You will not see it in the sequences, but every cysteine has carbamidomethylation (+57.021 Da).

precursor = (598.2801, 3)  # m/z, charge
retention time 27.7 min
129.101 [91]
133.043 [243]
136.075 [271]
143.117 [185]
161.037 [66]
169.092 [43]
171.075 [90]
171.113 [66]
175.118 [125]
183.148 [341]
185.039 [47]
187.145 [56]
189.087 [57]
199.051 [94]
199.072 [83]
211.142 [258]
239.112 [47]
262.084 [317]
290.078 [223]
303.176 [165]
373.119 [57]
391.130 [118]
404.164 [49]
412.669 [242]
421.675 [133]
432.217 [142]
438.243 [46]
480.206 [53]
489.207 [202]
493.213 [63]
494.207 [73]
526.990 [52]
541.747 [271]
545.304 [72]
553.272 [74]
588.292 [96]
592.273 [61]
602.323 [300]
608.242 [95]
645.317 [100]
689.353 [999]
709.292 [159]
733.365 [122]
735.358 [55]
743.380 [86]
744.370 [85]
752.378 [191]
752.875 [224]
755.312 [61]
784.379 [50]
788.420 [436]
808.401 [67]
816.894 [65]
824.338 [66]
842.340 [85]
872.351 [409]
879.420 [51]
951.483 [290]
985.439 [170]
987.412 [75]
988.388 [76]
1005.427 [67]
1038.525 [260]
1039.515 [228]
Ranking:
  CETLNHSYVSGLEQR [99%]
Theoretical neutral mass: 1791.8210 Da; Precursor mass error: -1.4 ppm; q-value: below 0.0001
Annotated peaks: 175.118 (y1) | 303.176 (y2) | 432.217 (y3) | 545.304 (y4) | 602.323 (y5) | 689.353 (y6) | 788.420 (y7) | 951.483 (y8) | 1038.525 (y9) | 588.292 (y10(2+)) | 645.317 (y11(2+)) | 752.378 (y13(2+)) | 816.894 (y14(2+)) | 290.078 (b2) | 391.130 (b3) | 755.312 (b6) | 842.340 (b7) | 421.675 (b7(2+)) | 743.380 (y13-H2O(2+)) | 808.401 (y14-NH3(2+)) | 373.119 (b3-H2O) | 824.338 (b7-H2O) | 412.669 (b7-H2O(2+)) | 987.412 (b8-H2O) | 988.388 (b8-NH3) | 494.207 (b8-H2O(2+)) | 133.043 (a1) | 262.084 (a2) | 592.273 (precursor-H2O(3+)) | 143.117 (int GL-CO) | 171.113 (int GL) | 136.075 (imm Y) | 752.875 (y13(2+) isotope)

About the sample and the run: Species of origin: Caenorhabditis elegans. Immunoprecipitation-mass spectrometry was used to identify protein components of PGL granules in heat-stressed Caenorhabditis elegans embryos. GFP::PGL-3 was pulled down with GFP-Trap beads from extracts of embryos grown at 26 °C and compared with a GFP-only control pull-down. Conditions of this sample: material: embryos; treatment: heat stress (26 °C); extract: GFP-Trap immunoprecipitation. The digesting enzyme was trypsin. The instrument was Orbitrap Exploris 480, and the fragmentation method was HCD.